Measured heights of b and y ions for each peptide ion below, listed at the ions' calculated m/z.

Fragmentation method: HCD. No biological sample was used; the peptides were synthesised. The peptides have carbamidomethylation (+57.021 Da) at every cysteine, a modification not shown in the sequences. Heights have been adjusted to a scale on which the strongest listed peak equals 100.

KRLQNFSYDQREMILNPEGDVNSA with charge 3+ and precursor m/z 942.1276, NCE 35
177.087: 22% (y2)
285.203: 4% (b2)
291.130: 10% (y3)
576.793: 2% (b9(2+))
640.389: 2% (b5)
718.873: 6% (b11(2+))
783.395: 12% (b12(2+))
787.457: 1% (b6)
788.342: 13% (y8)
848.915: 21% (b13(2+))
905.457: 31% (b14(2+))
961.999: 33% (b15(2+))
1019.020: 100% (b16(2+))
1067.547: 2% (b17(2+))
1132.068: 17% (b18(2+))
1152.580: 36% (b9)
1160.579: 6% (b19(2+))
1218.092: 55% (b20(2+))
1267.626: 3% (b21(2+))
1324.648: 2% (b22(2+))

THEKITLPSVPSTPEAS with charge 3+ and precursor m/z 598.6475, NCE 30
106.050: 6% (y1)
177.087: 67% (y2)
239.114: 25% (b2)
306.130: 2% (y3)
368.156: 13% (b3)
403.182: 61% (y4)
412.237: 8% (b7(2+))
460.764: 5% (b8(2+))
496.251: 6% (b4)
504.280: 15% (b9(2+))
553.814: 62% (b10(2+))
602.340: 8% (b11(2+))
609.336: 16% (b5)
645.856: 6% (b12(2+))
688.315: 12% (y7)
696.380: 22% (b13(2+))
710.383: 15% (b6)
778.414: 2% (y15(2+))
809.428: 10% (b15(2+))
823.467: 60% (b7)
920.520: 3% (b8)
1007.552: 10% (b9)
1106.620: 100% (b10)
1391.753: 5% (b13)

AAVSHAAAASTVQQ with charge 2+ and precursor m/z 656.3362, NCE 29
143.081: 6% (b2)
147.076: 19% (y1)
242.150: 3% (b3)
275.135: 64% (y2)
329.182: 13% (b4)
340.180: 3% (b8(2+))
374.203: 7% (y3)
375.698: 29% (b9(2+))
419.214: 5% (b10(2+))
466.241: 13% (b5)
469.738: 12% (b11(2+))
475.251: 4% (y4)
519.272: 9% (b12(2+))
537.278: 34% (b6)
562.283: 3% (y5)
583.302: 5% (b13(2+))
608.315: 45% (b7)
679.352: 62% (b8)
750.389: 100% (b9)
837.421: 38% (b10)
938.469: 36% (b11)
1037.537: 39% (b12)
1165.596: 19% (b13)

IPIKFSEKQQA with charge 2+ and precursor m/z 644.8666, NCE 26
211.144: 28% (b2)
218.114: 18% (y2)
324.228: 10% (b3)
346.172: 9% (y3)
452.323: 15% (b4)
483.256: 12% (y8(2+))
536.313: 19% (b9(2+))
588.325: 100% (y10(2+))
599.392: 5% (b5)
600.343: 63% (b10(2+))
690.342: 20% (y6)
815.466: 6% (b7)
837.410: 33% (y7)
943.561: 16% (b8)
965.505: 34% (y8)
1071.620: 22% (b9)
1078.589: 19% (y9)
1175.642: 7% (y10)

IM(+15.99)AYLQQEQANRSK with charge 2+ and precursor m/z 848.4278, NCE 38
147.113: 13% (y1)
234.145: 15% (y2)
261.127: 99% (b2)
332.164: 100% (b3)
390.246: 17% (y3)
495.227: 23% (b4)
504.289: 21% (y4)
575.326: 26% (y5)
703.385: 49% (y6)
832.427: 60% (y7)
960.486: 88% (y8)
1088.544: 96% (y9)
1201.628: 85% (y10)
1364.692: 34% (y11)
1435.729: 75% (y12)

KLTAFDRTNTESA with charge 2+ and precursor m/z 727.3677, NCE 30
177.087: 14% (y2)
242.186: 32% (b2)
306.130: 2% (y3)
343.234: 10% (b3)
414.271: 7% (b4)
524.283: 4% (b9(2+))
561.340: 3% (b5)
574.807: 8% (b10(2+))
639.328: 39% (b11(2+))
676.366: 5% (b6)
682.844: 25% (b12(2+))
778.369: 23% (y7)
832.468: 3% (b7)
893.396: 22% (y8)
933.515: 2% (b8)
1040.464: 36% (y9)
1047.558: 4% (b9)
1111.501: 37% (y10)
1212.549: 100% (y11)
1277.648: 3% (b11)
1325.633: 31% (y12)

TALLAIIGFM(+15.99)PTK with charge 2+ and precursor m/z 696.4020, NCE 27
147.113: 5% (y1)
173.092: 28% (b2)
248.160: 1% (y2)
286.176: 71% (b3)
345.213: 31% (y3)
399.260: 22% (b4)
405.215: 1% (y7(2+))
461.757: 1% (y8(2+))
470.297: 58% (b5)
492.249: 10% (y4)
497.276: 1% (y9(2+))
553.818: 1% (y10(2+))
583.381: 42% (b6)
610.360: 2% (y11(2+))
639.317: 20% (y5)
696.339: 100% (y6)
696.465: 7% (b7)
753.487: 2% (b8)
809.423: 78% (y7)
900.555: 2% (b9)
922.507: 56% (y8)
993.544: 65% (y9)
1047.591: 2% (b10)
1106.628: 22% (y10)
1219.712: 5% (y11)